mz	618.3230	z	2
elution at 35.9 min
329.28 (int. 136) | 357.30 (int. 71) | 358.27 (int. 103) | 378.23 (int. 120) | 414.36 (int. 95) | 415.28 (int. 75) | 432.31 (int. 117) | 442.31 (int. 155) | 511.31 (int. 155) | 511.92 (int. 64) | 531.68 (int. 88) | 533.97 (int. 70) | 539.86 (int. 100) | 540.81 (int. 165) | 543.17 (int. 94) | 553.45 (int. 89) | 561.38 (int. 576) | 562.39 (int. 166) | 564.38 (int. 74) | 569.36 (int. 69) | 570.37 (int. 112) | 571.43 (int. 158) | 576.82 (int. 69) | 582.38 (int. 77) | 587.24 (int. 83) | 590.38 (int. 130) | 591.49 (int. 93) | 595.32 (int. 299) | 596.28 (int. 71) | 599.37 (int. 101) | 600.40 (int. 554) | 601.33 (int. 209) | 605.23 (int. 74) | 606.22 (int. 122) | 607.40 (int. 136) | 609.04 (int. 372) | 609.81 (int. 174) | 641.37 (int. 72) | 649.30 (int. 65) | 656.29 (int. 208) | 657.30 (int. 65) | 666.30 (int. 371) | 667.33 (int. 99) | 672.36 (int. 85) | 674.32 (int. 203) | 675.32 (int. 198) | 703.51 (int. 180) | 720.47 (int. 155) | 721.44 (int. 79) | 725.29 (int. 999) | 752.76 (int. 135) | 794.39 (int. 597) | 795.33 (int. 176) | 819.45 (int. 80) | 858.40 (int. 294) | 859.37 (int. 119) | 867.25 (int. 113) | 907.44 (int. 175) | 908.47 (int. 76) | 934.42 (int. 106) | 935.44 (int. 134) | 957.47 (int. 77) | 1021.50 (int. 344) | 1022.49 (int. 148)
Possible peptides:
1. TLNIQAYDAAR 99%
Chemical formula: C53H86N16O18 | Calculated monoisotopic mass: 1234.6306 Da | Precursor mass error: +0.7 ppm | Bond coverage: 6 of 10 | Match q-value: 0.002 | Source protein: Fe-assimilating protein 1 (h43, Q9LD42) | Position in protein: 231-241 | Species: Chlamydomonas reinhardtii | Measured neutral mass: 1234.631 Da | Peptide ends: one end was not made by the enzyme | Order taken from the database: T1-L2, D8-R11
Interpreted peaks: 432.31 (y(4)) | 595.32 (y(5)) | 666.30 (y(6)) | 794.39 (y(7)) | 907.44 (y(8)) | 1021.50 (y(9)) | 511.31 (y(9)^2+) | 329.28 (b(3)) | 442.31 (b(4)) | 570.37 (b(5)) | 641.37 (b(6)) | 649.30 (y(6)-NH3) | 414.36 (a(4)) | 609.04 (p-H2O^2+) | 596.28 (y(5) 13C) | 667.33 (y(6) 13C) | 795.33 (y(7) 13C) | 908.47 (y(8) 13C) | 1022.49 (y(9) 13C)

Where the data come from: Sample from Chlamydomonas reinhardtii. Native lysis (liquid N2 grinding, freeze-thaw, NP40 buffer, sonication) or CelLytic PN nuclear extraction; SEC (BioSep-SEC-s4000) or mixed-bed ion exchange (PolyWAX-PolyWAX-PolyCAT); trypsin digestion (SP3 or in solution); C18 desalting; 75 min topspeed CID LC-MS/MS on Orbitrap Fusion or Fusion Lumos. Sample conditions: run type: fraction series; material: whole cells; fraction: 50. The peptides come from proteins digested with trypsin. Fragmentation was carried out by CID. Fragments were measured at unit resolution, so match them within 0.5 m/z.